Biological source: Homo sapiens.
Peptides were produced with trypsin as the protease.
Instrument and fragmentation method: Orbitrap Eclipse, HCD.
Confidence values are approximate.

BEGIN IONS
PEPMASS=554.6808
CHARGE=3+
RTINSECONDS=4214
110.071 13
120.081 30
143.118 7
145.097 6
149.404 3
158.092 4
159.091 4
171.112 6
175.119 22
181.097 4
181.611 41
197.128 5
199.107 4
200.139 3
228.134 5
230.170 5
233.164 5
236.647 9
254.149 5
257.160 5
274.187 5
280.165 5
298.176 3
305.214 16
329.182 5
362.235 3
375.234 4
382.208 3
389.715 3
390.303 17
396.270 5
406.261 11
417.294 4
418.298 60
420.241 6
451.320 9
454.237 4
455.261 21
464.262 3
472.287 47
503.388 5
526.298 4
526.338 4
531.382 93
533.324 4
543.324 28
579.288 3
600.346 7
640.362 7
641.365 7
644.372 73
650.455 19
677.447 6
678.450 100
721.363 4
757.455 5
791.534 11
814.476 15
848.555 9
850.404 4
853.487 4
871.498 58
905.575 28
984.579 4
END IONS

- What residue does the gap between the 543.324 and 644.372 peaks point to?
  The spacing comes out at 101.048. That corresponds to threonine (T), residue mass 101.048.

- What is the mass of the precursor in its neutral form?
  The value is 1661.021 Da, the product of (m/z − 1.00728) and 3.

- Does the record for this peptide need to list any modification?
  Yes, it has a TMTpro tag on the N-terminus.

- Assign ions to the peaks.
  - 120.081: F immonium
- 143.118: int(IG-CO)
- 158.092: y1-NH3
- 171.112: int(IG)
- 175.119: y1
- 181.097: int(PT-H2O)
- 199.107: int(PT)
- 228.134: y4-NH3²⁺
- 236.647: y4²⁺
- 257.160: y2-NH3
- 274.187: y2
- 280.165: int(PTV-H2O)
- 298.176: int(PTV)
- 305.214: intact tag
- 329.182: int(GGIT)
- 375.234: y3
- 390.303: a1
- 418.298: b1
- 455.261: y4-NH3
- 472.287: y4
- 503.388: a2
- 526.298: y5-NH3
- 531.382: b2
- 543.324: y5
- 644.372: y6
- 650.455: a3
- 678.450: b3
- 757.455: y7
- 791.534: b4
- 814.476: y8
- 848.555: b5
- 853.487: y9-H2O
- 871.498: y9
- 905.575: b6
- 984.579: y10

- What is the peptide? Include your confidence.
  [+304.2071]-ILFIGGITAPTVR
Conf.: near certain, 99%

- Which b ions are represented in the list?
  b1, b2, b3, b4, b5 and b6.

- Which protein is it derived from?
  Phosphatidylserine synthase 1 (PTDSS1, P48651), residues 324 to 336.

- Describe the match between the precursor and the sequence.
  theoretical_mz=554.6806; error=+0.3 ppm.